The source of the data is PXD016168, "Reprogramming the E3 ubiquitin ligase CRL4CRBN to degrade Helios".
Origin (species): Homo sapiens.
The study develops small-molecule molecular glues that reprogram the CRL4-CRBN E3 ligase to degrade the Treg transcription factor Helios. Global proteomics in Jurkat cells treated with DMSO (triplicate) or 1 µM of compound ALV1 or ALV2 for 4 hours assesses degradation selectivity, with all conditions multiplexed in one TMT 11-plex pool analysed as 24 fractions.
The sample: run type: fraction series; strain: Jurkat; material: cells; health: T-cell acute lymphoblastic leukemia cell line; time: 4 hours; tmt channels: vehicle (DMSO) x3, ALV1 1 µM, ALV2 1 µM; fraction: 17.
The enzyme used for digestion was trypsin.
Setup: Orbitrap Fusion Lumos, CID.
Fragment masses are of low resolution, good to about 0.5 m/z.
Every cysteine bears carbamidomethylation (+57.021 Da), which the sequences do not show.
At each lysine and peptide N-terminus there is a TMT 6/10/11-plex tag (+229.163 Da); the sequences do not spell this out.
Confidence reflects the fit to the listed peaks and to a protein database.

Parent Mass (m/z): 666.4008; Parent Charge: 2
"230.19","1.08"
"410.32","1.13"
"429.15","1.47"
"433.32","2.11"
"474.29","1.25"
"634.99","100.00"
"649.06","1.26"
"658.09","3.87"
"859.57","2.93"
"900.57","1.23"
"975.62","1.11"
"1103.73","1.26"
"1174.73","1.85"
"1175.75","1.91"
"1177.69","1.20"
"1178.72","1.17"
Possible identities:
- QLQEVEK	60%
Precursor neutral mass: 1330.787 Da
Peaks accounted for: -